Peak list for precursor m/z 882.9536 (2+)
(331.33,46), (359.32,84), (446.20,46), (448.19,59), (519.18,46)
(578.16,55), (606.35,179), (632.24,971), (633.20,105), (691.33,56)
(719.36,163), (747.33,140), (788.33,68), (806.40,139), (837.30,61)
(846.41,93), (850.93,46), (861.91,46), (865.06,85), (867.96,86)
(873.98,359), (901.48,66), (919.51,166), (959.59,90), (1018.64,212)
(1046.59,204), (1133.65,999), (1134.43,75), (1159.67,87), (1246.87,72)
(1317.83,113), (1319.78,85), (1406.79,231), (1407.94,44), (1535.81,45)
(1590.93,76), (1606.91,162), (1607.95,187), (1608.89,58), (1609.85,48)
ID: (+229.16)-ESC(+57.02)ISLVDLAGSER
Match probability: 99%
Elemental formula: C70[13C]4H126N19[15N]O27S
Calculated monoisotopic mass: 1763.8927 Da
Precursor mass error: -0.0 ppm
Bonds covered: 11 of 13
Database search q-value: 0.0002
Protein match: Kinesin-related protein 1 (PAPYR_4179, A0ABQ8UPZ6)
Protein's organism: Paratrimastix pyriformis
Residues whose order the peaks leave open: G11-E13
Fragment annotation: 331.33 a1, 359.32 b1, 446.20 b2, 448.19 y4, 519.18 y5, 606.35 b3, 632.24 y6, 633.20 y6 13C, 691.33 a4, 719.36 b4, 747.33 y7, 788.33 b5-H2O, 806.40 b5, 846.41 y8, 873.98 parent-H2O^2, 901.48 b6-H2O, 919.51 b6, 959.59 y9, 1018.64 b7, 1046.59 y10, 1133.65 b8, 1159.67 y11, 1246.87 b9, 1317.83 b10, 1319.78 y12, 1406.79 y13, 1407.94 y13 13C, 1590.93 b13

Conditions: The sample was prepared from Paratrimastix pyriformis. Experimental condition: material: cells; tmt channels: differential centrifugation subcellular fractions (LOPIT). The enzyme used for digestion was trypsin. Instrument used: Orbitrap Fusion. Fragmentation used: CID. Low-resolution MS/MS; allow 0.5 m/z on fragment masses.